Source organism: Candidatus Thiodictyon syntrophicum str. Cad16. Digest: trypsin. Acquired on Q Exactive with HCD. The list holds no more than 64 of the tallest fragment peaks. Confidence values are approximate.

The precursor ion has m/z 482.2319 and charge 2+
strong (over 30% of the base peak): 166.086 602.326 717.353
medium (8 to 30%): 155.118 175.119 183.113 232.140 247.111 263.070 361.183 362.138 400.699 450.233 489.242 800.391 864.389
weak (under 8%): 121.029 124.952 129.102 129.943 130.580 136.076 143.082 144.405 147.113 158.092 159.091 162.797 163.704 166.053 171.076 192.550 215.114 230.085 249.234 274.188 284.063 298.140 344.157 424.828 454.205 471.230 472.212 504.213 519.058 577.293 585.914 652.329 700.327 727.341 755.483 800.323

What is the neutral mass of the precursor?
962.449 Da, from (m/z − 1.00728) × 2.

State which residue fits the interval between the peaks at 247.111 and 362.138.
Here the gap is 115.027, a match for aspartate (D) with its residue mass of 115.027.

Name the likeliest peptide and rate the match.
VM[Oxidation]DLQEGR - confident, 99%

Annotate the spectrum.
- y(6), 717.35
- y(5), 602.33
- y(7), 864.39
- y(2), 232.14
- y(4), 489.24
- y(7)-CH4SO, 800.39
- y(3), 361.18
- b(2)-CH4SO, 183.11
- prec-CH4SO++, 450.23
- b(2), 247.11
- b(3), 362.14
- internal-M[Oxidation]D, 263.07
- y(1), 175.12
- y(4)-H2O, 471.23
- y(6)-NH3, 700.33
- b(3)-CH4SO, 298.14
- y(4)-NH3, 472.21
- y(1)-NH3, 158.09
- y(2)-NH3, 215.11
- y(3)-NH3, 344.16
- internal-M[Oxidation]DLQ, 504.21